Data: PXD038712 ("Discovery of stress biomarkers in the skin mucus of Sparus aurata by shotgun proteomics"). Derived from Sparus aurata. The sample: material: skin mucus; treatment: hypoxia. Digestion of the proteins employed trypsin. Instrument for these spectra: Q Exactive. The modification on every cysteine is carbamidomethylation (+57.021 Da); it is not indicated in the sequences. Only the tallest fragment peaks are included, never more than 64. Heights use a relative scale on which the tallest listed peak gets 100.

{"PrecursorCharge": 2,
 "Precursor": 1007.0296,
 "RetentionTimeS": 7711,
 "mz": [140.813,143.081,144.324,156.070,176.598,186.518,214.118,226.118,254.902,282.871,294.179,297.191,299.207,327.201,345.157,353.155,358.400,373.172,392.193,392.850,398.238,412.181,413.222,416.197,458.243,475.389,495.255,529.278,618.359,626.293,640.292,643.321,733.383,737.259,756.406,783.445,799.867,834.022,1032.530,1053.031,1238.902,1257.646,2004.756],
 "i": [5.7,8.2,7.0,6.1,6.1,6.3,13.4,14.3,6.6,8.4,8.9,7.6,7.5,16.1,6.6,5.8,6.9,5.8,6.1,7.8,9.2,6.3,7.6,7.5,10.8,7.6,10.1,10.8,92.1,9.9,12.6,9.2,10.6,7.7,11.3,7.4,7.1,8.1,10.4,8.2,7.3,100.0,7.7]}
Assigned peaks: y2 = 294.179, y6 = 618.359, y7 = 733.383, y10 = 1032.530, y12 = 1257.646, b2 = 143.081, b3 = 214.118, b4 = 327.201, b5 = 458.243, b6 = 529.278, b7 = 643.321, b8 = 756.406, b7-NH3 = 626.293, a4 = 299.207, internal PQ = 226.118, internal PQAD = 412.181, internal PQADID = 640.292
Top hit: AAALMANIPQADIDPAGVFK
Reliability: very high
Other contenders: nothing close
Elemental formula: C90H145N23O27S
Matched intensity: 65%
Bond coverage: 11 of 19
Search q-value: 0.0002